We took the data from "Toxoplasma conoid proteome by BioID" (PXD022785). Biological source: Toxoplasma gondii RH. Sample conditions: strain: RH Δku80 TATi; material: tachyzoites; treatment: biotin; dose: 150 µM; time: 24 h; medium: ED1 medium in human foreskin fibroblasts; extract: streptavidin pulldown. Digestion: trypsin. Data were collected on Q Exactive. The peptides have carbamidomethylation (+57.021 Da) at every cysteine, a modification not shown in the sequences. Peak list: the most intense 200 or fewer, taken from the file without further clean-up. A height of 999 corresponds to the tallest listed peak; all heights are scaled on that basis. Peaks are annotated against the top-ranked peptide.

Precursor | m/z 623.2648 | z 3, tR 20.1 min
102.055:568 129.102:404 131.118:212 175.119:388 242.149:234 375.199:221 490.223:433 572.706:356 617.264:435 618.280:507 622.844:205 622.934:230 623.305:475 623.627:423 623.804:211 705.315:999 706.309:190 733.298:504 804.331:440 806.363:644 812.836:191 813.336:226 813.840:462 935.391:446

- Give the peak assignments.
  m/z 102.055: E immonium
m/z 175.119: y1
m/z 375.199: y3
m/z 490.223: y4
m/z 617.264: precursor-H2O^3
m/z 618.280: b6
m/z 705.315: y6
m/z 733.298: b7
m/z 804.331: b8
m/z 806.363: y7
m/z 812.836: y15^2
m/z 813.336: y15^2+i
m/z 935.391: y8

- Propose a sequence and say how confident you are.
  DKESSADAEETSQDAER
Confidence: 99%

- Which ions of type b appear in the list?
  b6, b7 and b8.